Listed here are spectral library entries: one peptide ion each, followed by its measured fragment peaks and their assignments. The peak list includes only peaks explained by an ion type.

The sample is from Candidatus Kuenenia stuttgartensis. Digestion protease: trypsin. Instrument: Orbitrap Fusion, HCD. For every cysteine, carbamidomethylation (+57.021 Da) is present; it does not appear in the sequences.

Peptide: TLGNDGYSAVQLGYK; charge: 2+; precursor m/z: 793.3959
129.103 40 (y1-H2O)
136.077 58 (imm Y)
147.114 67 (y1)
172.073 41 (int. GN)
187.145 999 (a2)
215.140 290 (b2)
230.078 30 (int. ND)
254.151 30 (b3-H2O)
272.162 73 (b3)
287.100 68 (int. GND)
310.178 54 (y2)
367.200 233 (y3)
386.206 50 (b4)
400.185 35 (int. LGND)
480.284 236 (y4)
484.206 49 (b5-NH3)
501.233 51 (b5)
541.229 57 (b6-NH3)
591.317 105 (y5-NH3)
608.344 250 (y5)
707.413 209 (y6)
778.450 221 (y7)
865.483 712 (y8)
1028.547 201 (y9)
1085.569 426 (y10)
1200.596 223 (y11)
1314.639 90 (y12)
1353.650 34 (y13-H2O)
1354.636 82 (y13-NH3)
1371.662 486 (y13)
Certainty: almost certain, 99%

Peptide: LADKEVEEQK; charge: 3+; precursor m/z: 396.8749
129.103 999 (y1-H2O)
130.087 183 (y1-NH3)
147.114 258 (y1)
157.134 170 (a2)
257.162 147 (y2-H2O)
258.146 393 (y2-NH3)
275.173 149 (y2)
386.205 151 (y3-H2O)
404.216 83 (y3)
444.211 136 (int. ADKE)
445.237 116 (y7^2)
515.248 82 (y4-H2O)
533.259 185 (y4)
538.270 98 (y9^2)
632.328 283 (y5)
743.361 108 (y6-H2O)
761.371 333 (y6)
Certainty: almost certain, 99%

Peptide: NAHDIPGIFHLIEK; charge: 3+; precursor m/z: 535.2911
120.082 722 (imm F)
129.103 427 (y1-H2O)
130.087 414 (y1-NH3)
147.114 410 (y1)
158.093 290 (a2)
253.095 355 (int. HD)
258.146 312 (y2-H2O)
276.157 337 (y2)
285.136 289 (int. FH)
305.137 199 (b3-H2O)
320.196 429 (y5^2)
366.179 313 (int. HDI)
389.242 361 (y3)
393.731 430 (y6^2)
398.221 368 (int. IFH)
438.175 765 (b4)
473.600 428 (y12^3)
502.326 494 (y4)
527.311 768 (y9^2)
551.260 999 (b5)
551.778 446 (b10^2)
639.386 749 (y5)
665.382 205 (int. PGIFHL)
705.335 733 (b7)
786.455 813 (y6)
818.420 335 (b8)
956.560 274 (y8)
965.490 404 (b9)
1053.615 441 (y9)
Certainty: almost certain, 99%

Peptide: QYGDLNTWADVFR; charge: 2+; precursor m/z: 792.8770
120.082 410 (imm F)
136.077 821 (imm Y)
264.136 444 (a2)
275.104 168 (b2-NH3)
322.189 164 (y2)
421.258 417 (y3)
446.169 260 (b4-H2O)
447.154 420 (b4-NH3)
536.286 259 (y4)
607.323 480 (y5)
783.874 999 (precursor-H2O^2)
894.452 580 (y7)
991.467 251 (y8-NH3)
1008.495 642 (y8)
1121.579 436 (y9)
1293.628 794 (y11)
Certainty: almost certain, 99%